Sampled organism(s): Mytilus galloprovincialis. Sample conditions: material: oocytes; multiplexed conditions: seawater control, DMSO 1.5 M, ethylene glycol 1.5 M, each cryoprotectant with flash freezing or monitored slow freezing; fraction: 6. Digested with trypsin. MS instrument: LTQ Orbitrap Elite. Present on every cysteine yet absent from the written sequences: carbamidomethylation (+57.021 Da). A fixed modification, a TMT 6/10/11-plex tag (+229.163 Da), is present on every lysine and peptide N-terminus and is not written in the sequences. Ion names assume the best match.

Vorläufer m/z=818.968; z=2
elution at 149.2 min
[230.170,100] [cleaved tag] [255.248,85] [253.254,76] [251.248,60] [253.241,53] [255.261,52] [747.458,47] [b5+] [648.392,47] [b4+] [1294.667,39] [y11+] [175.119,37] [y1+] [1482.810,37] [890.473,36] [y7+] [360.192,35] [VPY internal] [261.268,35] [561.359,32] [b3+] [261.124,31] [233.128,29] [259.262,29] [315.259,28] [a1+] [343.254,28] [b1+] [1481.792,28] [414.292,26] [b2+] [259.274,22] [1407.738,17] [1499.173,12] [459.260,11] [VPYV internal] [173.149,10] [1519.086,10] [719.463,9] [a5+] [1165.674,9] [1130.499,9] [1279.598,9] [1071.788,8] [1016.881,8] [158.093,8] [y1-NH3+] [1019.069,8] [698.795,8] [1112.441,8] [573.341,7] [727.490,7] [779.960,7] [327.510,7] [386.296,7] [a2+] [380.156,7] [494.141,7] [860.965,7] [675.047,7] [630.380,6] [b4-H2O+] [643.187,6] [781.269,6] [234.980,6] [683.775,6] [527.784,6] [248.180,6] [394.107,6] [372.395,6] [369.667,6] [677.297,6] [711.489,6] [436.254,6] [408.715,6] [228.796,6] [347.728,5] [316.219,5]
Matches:
1. LAFSVPYVVQER: firm, 99%
Formula: C74[13C]4H122N17[15N]O20
Order not fixed by the main ion series: P6-E11